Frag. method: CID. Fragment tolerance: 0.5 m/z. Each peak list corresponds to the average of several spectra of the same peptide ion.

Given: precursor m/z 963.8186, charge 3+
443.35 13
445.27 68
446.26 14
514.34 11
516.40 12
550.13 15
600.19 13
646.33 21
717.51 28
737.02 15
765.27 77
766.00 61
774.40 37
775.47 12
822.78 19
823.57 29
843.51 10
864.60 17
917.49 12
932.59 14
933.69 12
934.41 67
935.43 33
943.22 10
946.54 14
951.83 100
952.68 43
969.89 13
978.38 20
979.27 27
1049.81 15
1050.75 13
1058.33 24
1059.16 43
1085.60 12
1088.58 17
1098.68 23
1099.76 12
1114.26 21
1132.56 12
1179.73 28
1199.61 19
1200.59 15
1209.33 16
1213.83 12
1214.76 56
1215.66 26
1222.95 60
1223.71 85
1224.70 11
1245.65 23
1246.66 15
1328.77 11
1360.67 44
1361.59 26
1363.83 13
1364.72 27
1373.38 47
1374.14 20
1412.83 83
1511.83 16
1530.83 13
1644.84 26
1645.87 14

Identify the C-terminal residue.
Lysine, written K.

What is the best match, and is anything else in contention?
1. [iTRAQ4plex]-GTGTANQC[Carbamidomethyl]PTIDGGSETFSFK[iTRAQ4plex]PGK[iTRAQ4plex] (very strong)

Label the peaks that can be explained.
445.27 [y3]; 717.51 [y4]; 864.60 [y5]; 1098.68 [y7]; 550.13 [y7^2]; 1199.61 [y8]; 1328.77 [y9]; 737.02 [y11^2]; 765.27 [y12^2]; 1644.84 [y13]; 1179.73 [y19^2]; 646.33 [b6]; 774.40 [b7]; 934.41 [b8]; 516.40 [b9^2]; 1132.56 [b10]; 1245.65 [b11]; 1360.67 [b12]; 1222.95 [b21^2]; 1511.83 [y12-H2O]; 443.35 [b4-H2O]; 514.34 [b5-H2O]; 917.49 [b8-NH3]; 446.26 [y3 isotope]; 775.47 [b7 isotope]; 935.43 [b8 isotope]; 1099.76 [y7 isotope]; 1200.59 [y8 isotope]; 1246.66 [b11 isotope]; 1361.59 [b12 isotope]; 1645.87 [y13 isotope]

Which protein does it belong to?
Oxygen-evolving enhancer protein 1-1, chloroplastic (PSBO1, P23321), residues 107 to 130.

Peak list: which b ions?
b6, b7, b8, b9, b10, b11, b12 and b21.

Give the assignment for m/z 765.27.
The peak at m/z 765.27 is assigned to y12^2, which represents the last 12 residues (GGSETFSFKPGK), charge 2+.